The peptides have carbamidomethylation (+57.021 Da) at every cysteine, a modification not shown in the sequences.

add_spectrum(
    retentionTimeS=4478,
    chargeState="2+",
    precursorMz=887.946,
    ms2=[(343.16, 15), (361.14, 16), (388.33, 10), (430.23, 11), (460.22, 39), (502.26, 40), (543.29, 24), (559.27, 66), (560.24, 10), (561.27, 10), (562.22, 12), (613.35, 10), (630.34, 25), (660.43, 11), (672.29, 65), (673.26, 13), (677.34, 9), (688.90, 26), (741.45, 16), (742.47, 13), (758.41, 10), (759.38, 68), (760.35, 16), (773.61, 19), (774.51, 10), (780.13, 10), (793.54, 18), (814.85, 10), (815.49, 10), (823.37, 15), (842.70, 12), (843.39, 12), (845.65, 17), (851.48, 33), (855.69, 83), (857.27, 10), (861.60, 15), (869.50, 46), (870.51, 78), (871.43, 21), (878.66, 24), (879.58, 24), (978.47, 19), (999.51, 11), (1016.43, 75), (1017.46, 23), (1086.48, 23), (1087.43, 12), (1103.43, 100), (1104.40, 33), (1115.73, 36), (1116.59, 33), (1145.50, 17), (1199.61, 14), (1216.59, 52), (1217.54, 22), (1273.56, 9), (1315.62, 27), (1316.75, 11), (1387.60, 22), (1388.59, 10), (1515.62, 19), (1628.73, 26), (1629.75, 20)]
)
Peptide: [Acetyl]-SSSGVVLSQEEQNQIK [0.99]
Monoisotopic mass: 1773.8745 Da | Intensity explained: 57% | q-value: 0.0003 | Protein match: Uncharacterized protein (A0A8W8JXV5) | Location: 2-17 | Protein's organism: Magallana gigas
Ion assignments:
| m/z | ion |
|---|---|
| 343.16 | b4-H2O |
| 361.14 | b4 |
| 388.33 | y3 |
| 460.22 | b5 |
| 502.26 | y4 |
| 559.27 | b6 |
| 560.24 | b6 M+1 |
| 613.35 | y5-NH3 |
| 630.34 | y5 |
| 672.29 | b7 |
| 673.26 | b7 M+1 |
| 741.45 | y6-H2O or b8-H2O |
| 759.38 | y6 or b8 |
| 780.13 | y14++ |
| 823.37 | y15++ |
| 999.51 | b10-NH3 or y8-NH3 |
| 1016.43 | y8 |
| 1017.46 | y8 M+1 |
| 1086.48 | y9-NH3 |
| 1087.43 | y9-NH3 M+1 |
| 1103.43 | y9 |
| 1104.40 | y9 M+1 |
| 1145.50 | b11 |
| 1216.59 | y10 |
| 1217.54 | y10 M+1 |
| 1273.56 | b12 |
| 1315.62 | y11 |
| 1316.75 | y11 M+1 |
| 1387.60 | b13 |
| 1388.59 | b13 M+1 |
| 1515.62 | b14 |
| 1628.73 | b15 |
| 1629.75 | b15 M+1 |

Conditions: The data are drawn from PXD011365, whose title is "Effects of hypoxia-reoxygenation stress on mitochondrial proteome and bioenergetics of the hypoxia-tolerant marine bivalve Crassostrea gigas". The sample was obtained from Magallana gigas. Experimental condition: material: gill mitochondria; extract: phosphoprotein-enriched mitochondrial proteins. Digestion was done with trypsin. Fragmentation was done with CID. Fragment m/z values are accurate only to about 0.5.